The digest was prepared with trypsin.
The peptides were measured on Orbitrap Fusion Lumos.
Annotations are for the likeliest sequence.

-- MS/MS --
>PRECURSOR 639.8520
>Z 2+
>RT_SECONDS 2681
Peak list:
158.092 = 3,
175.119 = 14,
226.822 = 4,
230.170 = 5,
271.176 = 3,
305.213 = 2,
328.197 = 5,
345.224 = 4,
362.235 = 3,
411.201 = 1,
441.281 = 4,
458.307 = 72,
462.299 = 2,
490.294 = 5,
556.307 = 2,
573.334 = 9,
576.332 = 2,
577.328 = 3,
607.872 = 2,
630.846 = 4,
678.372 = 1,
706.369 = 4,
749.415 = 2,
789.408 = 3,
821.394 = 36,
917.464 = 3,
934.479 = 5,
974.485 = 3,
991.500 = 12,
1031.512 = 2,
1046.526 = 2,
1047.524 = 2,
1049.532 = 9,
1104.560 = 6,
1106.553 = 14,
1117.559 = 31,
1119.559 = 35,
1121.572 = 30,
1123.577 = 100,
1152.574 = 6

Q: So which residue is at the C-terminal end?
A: That is arginine (R).

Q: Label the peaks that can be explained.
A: 175.119 (y1 +R); 345.224 (y3 +GL); 458.307 (y4 +L); 573.334 (y5 +D); 789.408 (y7 +SE); 917.464 (y8 +Q); 362.235 (b1 +[+304.2071]-G); 490.294 (b2 +Q); 577.328 (b3 +S); 706.369 (b4 +E); 821.394 (b5 +D); 934.479 (b6 +L); 991.500 (b7 +G); 158.092 (y1-NH3); 271.176 (y2-NH3); 328.197 (y3-NH3); 441.281 (y4-NH3); 556.307 (y5-NH3); 462.299 (a2); 678.372 (a4); 630.846 (parent-H2O++); 305.213 (whole tag)

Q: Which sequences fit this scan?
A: [+304.2071]-GQSEDLGLR
ID confidence: 99%

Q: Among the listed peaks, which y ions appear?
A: y1, y3, y4, y5, y7 and y8.

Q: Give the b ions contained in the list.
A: b1, b2, b3, b4, b5, b6 and b7.

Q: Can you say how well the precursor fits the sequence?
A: That is an error of -0.4 ppm, since the calculated m/z is 639.8523.